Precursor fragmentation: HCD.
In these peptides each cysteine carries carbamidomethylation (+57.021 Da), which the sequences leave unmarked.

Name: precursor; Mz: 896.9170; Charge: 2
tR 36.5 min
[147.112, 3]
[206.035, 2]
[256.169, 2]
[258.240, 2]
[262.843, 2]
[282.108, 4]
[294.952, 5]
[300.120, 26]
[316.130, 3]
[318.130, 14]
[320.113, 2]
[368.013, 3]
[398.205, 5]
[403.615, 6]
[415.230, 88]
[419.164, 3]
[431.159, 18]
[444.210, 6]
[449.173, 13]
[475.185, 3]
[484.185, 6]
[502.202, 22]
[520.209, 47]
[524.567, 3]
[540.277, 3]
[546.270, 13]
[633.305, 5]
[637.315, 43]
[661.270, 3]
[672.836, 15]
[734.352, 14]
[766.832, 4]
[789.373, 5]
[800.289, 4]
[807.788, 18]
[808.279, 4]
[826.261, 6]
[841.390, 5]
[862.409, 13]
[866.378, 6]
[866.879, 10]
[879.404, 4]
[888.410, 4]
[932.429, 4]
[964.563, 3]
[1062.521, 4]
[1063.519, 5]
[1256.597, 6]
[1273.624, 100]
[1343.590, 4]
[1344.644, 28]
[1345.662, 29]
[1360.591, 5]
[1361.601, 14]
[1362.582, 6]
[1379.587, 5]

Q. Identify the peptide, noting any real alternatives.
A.
1. DTTMAPNSLQTSMPGNK [secure]

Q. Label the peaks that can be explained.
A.
147.11 y1
415.23 y4
546.27 y5
633.31 y6
734.35 y7
862.41 y8
1062.52 y10
1273.62 y12
637.32 y12²⁺
1344.64 y13
672.84 y13²⁺
318.13 b3
449.17 b4
520.21 b5
398.21 y4-NH3
1256.60 y12-NH3
300.12 b3-H2O
431.16 b4-H2O
502.20 b5-H2O
1360.59 b13-H2O
888.41 precursor-NH3²⁺
540.28 int. PNSLQ
1063.52 y10 13C

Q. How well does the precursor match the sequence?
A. The theoretical m/z is 896.9138, which gives an error of +3.5 ppm.

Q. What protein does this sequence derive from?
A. Ameloblastin (AMBN, Q9NP70), residues 415 to 431.

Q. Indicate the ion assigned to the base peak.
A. The peak at m/z 1273.624 is the ion y12, which here means the last 12 residues (PNSLQTSMPGNK), charge 1+.